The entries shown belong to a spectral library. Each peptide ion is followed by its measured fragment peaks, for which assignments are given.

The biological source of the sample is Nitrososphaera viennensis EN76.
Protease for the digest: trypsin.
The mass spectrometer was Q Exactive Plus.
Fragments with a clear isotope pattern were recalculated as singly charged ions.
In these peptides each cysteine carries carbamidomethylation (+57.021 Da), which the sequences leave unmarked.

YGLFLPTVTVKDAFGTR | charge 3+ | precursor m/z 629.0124
136.076 83 imm(Y)
157.072 5
173.128 5
191.633 5
200.003 5
205.247 5
221.092 46 b2
223.985 5
233.165 28 internal LF-CO
261.160 11 internal LF
280.165 5
318.181 7 internal GLF
334.177 6 b3
425.337 5
551.294 25 y5
666.319 11 y6
702.894 15 y13^2+
794.415 13 y7
862.242 6
893.472 12 y8
994.535 13 y9
1291.704 100 y12
1292.689 7
1589.495 10
Probability: 99%

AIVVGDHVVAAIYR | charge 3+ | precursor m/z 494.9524
110.072 12 imm(H)
120.081 4
129.102 3
136.076 5 imm(Y)
157.134 100 a2
158.092 2 y1-NH3
171.149 16 internal VV-CO
175.119 8 y1
185.129 48 b2
185.164 3
199.144 5 internal VV
209.138 2 internal HV-CO
237.134 5 internal HV
253.092 1 internal DH
284.196 7 b3
292.102 4
310.114 10 internal GDH
321.155 4 y2-NH3
338.182 2 y2
352.162 1 internal DHV
381.188 7
409.183 13 internal VGDH
451.268 2 y3
480.258 7
508.251 16
522.302 10 y4
579.318 4
593.341 27 y5
607.318 6
640.854 1 y12-H2O^2+
692.408 56 y6
763.416 1
791.476 27 y7
928.533 18 y8
1100.581 16 y10
1100.589 8
1199.654 22 y11
1298.724 34 y12
Probability: 99%

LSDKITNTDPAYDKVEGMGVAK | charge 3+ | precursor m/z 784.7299
169.097 10 internal PA
173.129 8 a2
194.152 1
200.140 4 y2-H2O
201.124 12 b2
216.098 6 internal TN
218.149 26 y2
220.170 1
223.243 4
226.119 15
244.129 28 internal DK
284.122 2 internal DPA
298.138 2 b3-H2O
313.150 3 internal SDK-H2O
316.150 5 b3
331.162 9 internal SDK
339.452 2
374.239 3 y4
421.630 2
426.234 2 b4-H2O
432.172 3 internal TNTD
444.246 23 b4
447.187 10 internal DPAY
459.757 2 y9^2+
529.337 2 a5
539.319 10 b5-H2O
557.328 37 b5
562.300 18 y6
575.280 4 internal PAYDK
598.801 2 y11^2+
658.372 8 b6
660.331 2 b12^2+
673.347 2
674.351 5 internal PAYDKV
683.844 19
691.345 31 y7
772.416 2 b7
788.372 2
790.411 34 y8
847.907 4 y16^2+
875.412 6
889.438 2
918.500 16 y9
954.971 6 y18^2+
970.475 2 b9-H2O
971.474 4 b9-NH3
988.496 43 b9
989.311 2
1033.544 27 y10
1049.007 2
1147.546 3
1156.587 8 b11
1196.612 9
1197.600 4
1267.632 3 y12
1268.615 2
1364.689 100 y13
1434.692 3
1795.850 37 y17
1909.919 6
2205.932 2
2351.149 8
Probability: 99%

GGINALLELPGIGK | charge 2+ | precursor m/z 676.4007
106.271 3
108.828 3
129.102 21 y1-H2O
150.990 3
161.002 3
185.128 3 internal AL
186.088 4 internal NA
199.180 4
204.134 25 y2
223.774 3
228.134 12 b3
240.136 3
268.163 4 internal LPG
299.172 17 internal INA
300.130 7
321.023 3
355.236 3
368.192 23
396.187 15 b5-NH3
413.214 4 b5
453.280 12
471.292 100 y5
481.275 22
509.274 8 b6-NH3
510.293 3
523.170 3
584.376 13 y6
713.415 20 y7
826.504 35 y8
939.577 17 y9
1010.612 7 y10
1156.060 4
Probability: 99%